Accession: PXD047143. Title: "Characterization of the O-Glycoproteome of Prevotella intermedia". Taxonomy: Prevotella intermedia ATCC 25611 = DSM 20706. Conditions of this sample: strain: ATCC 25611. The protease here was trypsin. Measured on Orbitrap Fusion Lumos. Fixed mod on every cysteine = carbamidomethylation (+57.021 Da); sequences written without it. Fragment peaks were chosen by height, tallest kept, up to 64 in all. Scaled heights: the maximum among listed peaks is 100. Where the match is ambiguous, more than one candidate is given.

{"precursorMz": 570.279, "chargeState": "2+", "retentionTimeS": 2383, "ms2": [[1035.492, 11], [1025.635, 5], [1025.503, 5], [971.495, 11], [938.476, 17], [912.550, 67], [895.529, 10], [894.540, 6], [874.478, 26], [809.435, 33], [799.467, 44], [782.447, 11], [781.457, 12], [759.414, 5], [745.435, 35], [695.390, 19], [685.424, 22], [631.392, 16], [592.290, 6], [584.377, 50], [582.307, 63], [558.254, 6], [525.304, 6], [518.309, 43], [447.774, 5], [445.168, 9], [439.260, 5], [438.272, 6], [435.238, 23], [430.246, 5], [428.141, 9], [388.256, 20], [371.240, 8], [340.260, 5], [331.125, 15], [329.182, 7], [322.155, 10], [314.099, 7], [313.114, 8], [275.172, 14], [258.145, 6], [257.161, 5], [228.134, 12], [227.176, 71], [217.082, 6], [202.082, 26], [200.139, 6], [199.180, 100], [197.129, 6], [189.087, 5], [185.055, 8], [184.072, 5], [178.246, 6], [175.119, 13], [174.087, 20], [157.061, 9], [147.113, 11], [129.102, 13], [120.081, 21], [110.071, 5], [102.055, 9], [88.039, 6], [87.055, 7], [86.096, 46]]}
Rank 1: NSENIFLM[Oxidation]R
Reliability: 0.99
PTMs: oxidation on M8
Calculated mass: 1138.5441 Da
Bond coverage: 8 of 8
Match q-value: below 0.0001
Measured neutral mass: 1138.543 Da
Order not fixed by the main ion series: none
Assigned peaks: imm(L/I) at 86.096, a1 at 87.055, imm(E) at 102.055, imm(F) at 120.081, a2 at 174.087, y1 at 175.119, b2-H2O at 184.072, b2-NH3 at 185.055, b2 at 202.082, b3-H2O at 313.114, b3-NH3 at 314.099, y2 at 322.155, b3 at 331.125, y3-CH4SO at 371.240, b4-NH3 at 428.141, y3 at 435.238, b4 at 445.168, y4-CH4SO at 518.309, b5 at 558.254, y4 at 582.307, y5-CH4SO at 631.392, y5 at 695.390, y6-CH4SO at 745.435, y6 at 809.435, y7-CH4SO at 874.478, y7 at 938.476, y8 at 1025.503
Likely co-fragmented peptide: LLLNTPVIQK (2+, m/z 569.86): y1 at 147.113, b2 at 227.176, y2 at 275.172, b3 at 340.260, y3 at 388.256, y5 at 584.377, y6 at 685.424, y7 at 799.467, y8 at 912.550, y9 at 1025.635